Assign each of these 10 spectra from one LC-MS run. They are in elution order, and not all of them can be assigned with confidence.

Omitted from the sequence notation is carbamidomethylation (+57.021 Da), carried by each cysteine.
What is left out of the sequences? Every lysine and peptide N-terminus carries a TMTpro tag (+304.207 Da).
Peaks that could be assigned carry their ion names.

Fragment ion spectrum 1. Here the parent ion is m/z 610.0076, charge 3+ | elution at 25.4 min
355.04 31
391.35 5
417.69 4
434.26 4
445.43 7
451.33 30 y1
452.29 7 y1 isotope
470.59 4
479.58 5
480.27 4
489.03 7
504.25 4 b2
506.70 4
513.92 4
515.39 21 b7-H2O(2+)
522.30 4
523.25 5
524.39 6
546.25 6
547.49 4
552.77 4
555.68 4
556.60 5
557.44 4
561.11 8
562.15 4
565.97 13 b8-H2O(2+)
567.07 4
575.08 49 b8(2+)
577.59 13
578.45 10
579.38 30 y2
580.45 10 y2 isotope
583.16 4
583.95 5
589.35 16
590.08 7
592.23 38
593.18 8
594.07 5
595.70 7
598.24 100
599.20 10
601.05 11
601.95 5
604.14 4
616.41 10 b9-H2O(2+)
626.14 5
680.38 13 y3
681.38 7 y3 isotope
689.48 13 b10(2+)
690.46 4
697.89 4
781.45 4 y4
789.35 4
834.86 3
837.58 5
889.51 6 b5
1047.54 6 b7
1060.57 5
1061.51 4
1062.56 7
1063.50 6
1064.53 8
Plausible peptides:
- AQQQESATTQK	0.99
Formula: C64[13C]14H132N18[15N]4O27
Observed mass: 1827.001 Da
Cleavage: one end was not made by the enzyme

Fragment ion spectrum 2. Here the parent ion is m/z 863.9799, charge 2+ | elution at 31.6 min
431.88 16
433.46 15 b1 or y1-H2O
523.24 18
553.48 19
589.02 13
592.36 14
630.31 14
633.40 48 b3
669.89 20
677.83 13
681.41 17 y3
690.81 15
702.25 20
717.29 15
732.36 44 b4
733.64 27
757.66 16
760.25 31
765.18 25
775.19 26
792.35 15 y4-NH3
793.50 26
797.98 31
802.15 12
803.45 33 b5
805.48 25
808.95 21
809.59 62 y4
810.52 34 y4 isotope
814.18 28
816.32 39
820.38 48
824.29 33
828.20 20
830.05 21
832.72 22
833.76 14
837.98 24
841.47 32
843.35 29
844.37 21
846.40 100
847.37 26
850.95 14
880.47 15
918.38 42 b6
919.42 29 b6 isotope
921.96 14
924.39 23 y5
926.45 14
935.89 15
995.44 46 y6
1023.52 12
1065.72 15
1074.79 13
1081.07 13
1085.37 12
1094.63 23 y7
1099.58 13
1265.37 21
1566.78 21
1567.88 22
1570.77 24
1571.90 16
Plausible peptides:
- QAEVAN[+0.9840]QETK	0.98
Formula: C61[13C]14H125N15[15N]4O26
Observed mass: 1725.945 Da

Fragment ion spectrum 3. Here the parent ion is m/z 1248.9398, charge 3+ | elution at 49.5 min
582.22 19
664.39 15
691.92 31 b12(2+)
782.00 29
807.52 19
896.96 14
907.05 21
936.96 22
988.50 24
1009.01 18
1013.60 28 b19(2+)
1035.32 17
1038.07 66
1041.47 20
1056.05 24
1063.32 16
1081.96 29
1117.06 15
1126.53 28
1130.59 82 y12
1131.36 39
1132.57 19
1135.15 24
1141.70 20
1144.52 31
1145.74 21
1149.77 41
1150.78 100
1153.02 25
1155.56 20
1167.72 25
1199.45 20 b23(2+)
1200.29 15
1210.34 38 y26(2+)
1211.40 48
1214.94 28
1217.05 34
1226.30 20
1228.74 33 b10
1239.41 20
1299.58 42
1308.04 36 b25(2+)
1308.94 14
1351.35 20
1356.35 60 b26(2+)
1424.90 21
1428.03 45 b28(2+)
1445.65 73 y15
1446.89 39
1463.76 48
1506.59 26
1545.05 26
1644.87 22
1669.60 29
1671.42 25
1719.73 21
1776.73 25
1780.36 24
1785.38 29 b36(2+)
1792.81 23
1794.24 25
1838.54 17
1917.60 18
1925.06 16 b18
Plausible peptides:
- SAGRPDAVGLPGPGGSEDTASDVSEPSGSAVSSPGER with an M+1 precursor	0.90
Formula: C147[13C]7H248N44[15N]2O62
Observed mass: 3743.798 Da (M+1 peak)

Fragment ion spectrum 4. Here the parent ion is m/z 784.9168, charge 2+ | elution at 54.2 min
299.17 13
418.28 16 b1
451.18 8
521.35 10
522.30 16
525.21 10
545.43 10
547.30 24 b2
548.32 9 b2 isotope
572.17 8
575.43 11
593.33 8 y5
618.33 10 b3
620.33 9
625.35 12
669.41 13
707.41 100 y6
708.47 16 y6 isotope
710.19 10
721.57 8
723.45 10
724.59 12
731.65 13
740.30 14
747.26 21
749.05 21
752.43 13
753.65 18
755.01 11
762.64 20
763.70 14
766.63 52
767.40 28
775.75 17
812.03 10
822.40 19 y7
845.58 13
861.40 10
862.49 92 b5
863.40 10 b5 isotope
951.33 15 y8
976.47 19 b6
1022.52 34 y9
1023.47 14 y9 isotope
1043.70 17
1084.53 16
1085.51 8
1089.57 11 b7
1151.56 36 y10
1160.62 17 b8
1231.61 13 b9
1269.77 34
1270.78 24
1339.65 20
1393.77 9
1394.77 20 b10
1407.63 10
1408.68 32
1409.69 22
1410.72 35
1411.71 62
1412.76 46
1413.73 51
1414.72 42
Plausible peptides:
- LEAEN[+0.9840]NLAAYR	0.90
- LEAENN[+0.9840]LAAYR	0.10
Formula: C62[13C]7H110N16[15N]2O23
Observed mass: 1567.819 Da

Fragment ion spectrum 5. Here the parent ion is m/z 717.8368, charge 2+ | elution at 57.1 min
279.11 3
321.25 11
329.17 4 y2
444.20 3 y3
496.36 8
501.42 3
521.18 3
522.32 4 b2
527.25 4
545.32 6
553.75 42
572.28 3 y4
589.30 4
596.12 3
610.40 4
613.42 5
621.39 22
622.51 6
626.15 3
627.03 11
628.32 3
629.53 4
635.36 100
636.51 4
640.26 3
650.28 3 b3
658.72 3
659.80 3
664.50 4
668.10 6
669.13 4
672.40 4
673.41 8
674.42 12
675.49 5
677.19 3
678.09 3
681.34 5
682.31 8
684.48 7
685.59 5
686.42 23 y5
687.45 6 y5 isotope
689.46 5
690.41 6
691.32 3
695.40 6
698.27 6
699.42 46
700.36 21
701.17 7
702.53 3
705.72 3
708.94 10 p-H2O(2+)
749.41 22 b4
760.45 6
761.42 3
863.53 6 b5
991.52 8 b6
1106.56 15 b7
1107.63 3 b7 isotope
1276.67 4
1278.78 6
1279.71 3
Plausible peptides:
- GCQVNQDYF	0.99
Formula: C56[13C]7H92N14[15N]2O20S
Observed mass: 1433.659 Da
Cleavage: one end was not made by the enzyme

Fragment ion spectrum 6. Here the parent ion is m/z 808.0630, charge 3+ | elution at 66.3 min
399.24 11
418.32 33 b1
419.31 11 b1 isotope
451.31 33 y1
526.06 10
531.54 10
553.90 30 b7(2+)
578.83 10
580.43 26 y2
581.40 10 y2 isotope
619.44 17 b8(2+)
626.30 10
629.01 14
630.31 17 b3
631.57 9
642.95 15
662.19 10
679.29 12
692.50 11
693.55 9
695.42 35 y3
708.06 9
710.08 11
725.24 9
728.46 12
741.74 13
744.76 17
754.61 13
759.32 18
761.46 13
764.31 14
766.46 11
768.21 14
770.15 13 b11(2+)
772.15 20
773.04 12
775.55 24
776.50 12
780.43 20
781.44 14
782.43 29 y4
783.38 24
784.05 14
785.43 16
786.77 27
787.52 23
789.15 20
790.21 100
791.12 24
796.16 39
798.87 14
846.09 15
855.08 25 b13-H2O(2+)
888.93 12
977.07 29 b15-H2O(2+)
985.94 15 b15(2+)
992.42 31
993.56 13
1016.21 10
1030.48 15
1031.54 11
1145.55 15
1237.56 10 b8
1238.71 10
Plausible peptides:
- IPDSEM[+15.9949]LMDEGTSDEK with an M+1 precursor	0.80
- IPDSEMLM[+15.9949]DEGTSDEK with an M+1 precursor	0.10
Observed mass: 2421.167 Da (M+1 peak)

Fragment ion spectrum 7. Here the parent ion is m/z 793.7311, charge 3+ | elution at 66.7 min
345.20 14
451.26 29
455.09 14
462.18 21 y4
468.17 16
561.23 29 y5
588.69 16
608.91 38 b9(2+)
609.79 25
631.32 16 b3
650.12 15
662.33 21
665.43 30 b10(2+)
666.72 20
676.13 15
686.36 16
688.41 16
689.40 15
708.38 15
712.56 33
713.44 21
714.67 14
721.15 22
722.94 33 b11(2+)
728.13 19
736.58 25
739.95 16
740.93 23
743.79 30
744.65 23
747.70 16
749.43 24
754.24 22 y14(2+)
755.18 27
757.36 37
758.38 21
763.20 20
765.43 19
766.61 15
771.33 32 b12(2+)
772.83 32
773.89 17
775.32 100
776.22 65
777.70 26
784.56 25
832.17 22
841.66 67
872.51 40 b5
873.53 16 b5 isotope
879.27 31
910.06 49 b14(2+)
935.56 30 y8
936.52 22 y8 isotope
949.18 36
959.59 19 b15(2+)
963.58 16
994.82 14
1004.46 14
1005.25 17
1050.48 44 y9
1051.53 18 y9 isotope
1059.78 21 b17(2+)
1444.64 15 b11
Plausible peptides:
- PDNLQGGDDLDPNYVLSSR	0.90
Formula: C95[13C]7H160N26[15N]2O37
Observed mass: 2378.171 Da
Cleavage: one end was not made by the enzyme

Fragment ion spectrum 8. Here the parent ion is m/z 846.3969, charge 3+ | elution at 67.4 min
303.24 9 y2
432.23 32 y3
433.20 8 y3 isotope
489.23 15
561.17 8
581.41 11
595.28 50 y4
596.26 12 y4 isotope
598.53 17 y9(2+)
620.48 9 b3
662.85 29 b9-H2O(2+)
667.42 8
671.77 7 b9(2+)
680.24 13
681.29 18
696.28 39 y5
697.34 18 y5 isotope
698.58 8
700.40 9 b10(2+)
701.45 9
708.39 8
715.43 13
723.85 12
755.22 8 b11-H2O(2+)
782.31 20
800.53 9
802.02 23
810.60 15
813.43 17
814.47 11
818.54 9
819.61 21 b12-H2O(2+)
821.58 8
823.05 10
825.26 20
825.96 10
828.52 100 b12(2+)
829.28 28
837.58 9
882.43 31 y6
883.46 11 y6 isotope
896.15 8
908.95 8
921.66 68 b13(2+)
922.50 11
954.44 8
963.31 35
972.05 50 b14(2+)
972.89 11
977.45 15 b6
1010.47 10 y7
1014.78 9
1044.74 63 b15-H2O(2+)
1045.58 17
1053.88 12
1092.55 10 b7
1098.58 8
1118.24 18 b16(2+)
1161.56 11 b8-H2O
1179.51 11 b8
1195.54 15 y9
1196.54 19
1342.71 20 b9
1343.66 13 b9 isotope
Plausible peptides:
- TVN[+0.9840]DLEDSYGQQWTYEQR	0.95
Formula: C104[13C]7H162N26[15N]2O40
Observed mass: 2536.169 Da

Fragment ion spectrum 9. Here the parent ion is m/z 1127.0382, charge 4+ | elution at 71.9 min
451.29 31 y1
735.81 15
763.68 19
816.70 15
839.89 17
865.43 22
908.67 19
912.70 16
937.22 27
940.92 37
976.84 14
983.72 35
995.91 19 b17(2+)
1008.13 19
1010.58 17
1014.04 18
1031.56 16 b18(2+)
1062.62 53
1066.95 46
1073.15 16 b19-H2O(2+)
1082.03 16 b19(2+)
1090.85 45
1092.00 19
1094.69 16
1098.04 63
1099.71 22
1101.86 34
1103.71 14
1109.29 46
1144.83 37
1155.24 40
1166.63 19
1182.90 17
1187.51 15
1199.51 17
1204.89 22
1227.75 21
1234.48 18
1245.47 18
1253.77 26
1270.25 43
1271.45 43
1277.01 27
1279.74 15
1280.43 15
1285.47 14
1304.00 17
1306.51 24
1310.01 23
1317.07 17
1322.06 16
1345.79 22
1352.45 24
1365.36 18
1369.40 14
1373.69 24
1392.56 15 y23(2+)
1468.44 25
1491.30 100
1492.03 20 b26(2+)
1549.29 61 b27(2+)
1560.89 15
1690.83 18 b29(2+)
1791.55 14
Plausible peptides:
- ADCPPGN[+0.9840]PAPTSNHGPDATEAEEDFVDPWTVQTSSAK	0.15
- ADCPPGNPAPTSN[+0.9840]HGPDATEAEEDFVDPWTVQTSSAK	0.10
- ADCPPGNPAPTSNHGPDATEAEEDFVDPWTVQTSSAK with an M+1 precursor	0.05
Observed mass: 4504.124 Da

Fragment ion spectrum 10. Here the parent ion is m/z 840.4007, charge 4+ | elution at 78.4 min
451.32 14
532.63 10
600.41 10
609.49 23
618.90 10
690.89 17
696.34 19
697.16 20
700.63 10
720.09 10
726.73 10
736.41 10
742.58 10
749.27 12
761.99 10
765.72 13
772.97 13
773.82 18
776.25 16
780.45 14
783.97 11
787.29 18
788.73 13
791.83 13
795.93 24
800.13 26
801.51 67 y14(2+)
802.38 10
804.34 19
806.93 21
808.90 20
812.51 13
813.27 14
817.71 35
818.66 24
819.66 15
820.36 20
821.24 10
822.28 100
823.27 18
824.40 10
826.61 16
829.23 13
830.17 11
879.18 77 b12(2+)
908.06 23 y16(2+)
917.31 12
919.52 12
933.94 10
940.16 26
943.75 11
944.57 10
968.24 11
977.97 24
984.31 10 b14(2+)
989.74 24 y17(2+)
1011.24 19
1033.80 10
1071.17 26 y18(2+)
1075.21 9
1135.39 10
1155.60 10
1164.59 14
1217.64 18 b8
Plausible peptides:
- LLNQEEGEYYNVPIPEGDEEGNM[+15.9949]ELR with an M+1 precursor	0.65
- LLNQEEGEYYNVPIP[+15.9949]EGDEEGNMELR with an M+1 precursor	0.15
Observed mass: 3357.574 Da (M+1 peak)

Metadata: The sample material stems from Homo sapiens. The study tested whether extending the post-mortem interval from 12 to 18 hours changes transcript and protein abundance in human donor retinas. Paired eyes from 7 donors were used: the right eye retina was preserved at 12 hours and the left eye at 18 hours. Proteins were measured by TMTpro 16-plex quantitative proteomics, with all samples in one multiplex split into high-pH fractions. Conditions of this sample: material: retina (macular punch inferior to fovea); mixed in multiplex: post-mortem interval 12 h and 18 h, 7 donors; fraction: high pH fraction 17% acetonitrile. Digested with trypsin. The spectra come from Orbitrap Eclipse, and fragmentation was by CID. Fragment tolerance: 0.5 m/z.